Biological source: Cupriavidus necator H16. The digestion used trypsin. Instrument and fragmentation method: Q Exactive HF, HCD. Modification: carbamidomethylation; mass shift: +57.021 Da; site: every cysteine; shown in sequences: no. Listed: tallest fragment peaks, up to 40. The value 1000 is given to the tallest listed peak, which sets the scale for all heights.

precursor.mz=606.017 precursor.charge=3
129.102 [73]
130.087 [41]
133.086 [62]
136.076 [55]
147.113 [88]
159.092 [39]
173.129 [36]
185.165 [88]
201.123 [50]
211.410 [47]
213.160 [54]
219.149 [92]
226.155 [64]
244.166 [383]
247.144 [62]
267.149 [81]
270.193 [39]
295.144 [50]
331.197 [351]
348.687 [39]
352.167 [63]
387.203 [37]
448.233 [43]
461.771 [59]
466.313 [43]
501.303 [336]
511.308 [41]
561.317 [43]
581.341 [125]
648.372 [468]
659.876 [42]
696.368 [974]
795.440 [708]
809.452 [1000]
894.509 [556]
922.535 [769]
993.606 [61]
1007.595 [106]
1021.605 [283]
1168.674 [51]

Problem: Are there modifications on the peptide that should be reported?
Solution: The answer is no.

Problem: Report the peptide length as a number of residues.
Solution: It contains 16 residues.

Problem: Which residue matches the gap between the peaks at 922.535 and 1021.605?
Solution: The residue matching the gap of 99.070 is valine (V), residue mass 99.068.

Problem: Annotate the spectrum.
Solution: 809.452 -> b7; 696.368 -> b6; 922.535 -> b8; 795.440 -> y7; 894.509 -> y8; 648.372 -> y6; 244.166 -> y2; 331.197 -> y3; 501.303 -> y5; 1021.605 -> b9; 581.341 -> b5; 1007.595 -> y9; 219.149 -> int VF-CO; 147.113 -> y1; 185.165 -> int LV-CO; 267.149 -> int FF-CO; 129.102 -> y1-H2O; 226.155 -> y2-H2O; 352.167 -> int FFG; 247.144 -> int VF; 993.606 -> a9; 461.771 -> b8++; 213.160 -> int LV; 1168.674 -> b10; 201.123 -> int LS; 295.144 -> int FF; 466.313 -> b4; 511.308 -> b9++; 130.087 -> y1-NH3; 270.193 -> b2; 348.687 -> b6++; 173.129 -> int LS-CO

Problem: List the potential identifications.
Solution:
  RLPVDDLLVFFGLSPK	99%

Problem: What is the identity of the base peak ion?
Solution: m/z 809.452 is identified as b7, representing the first 7 residues (RLPVDDL), charge 1+.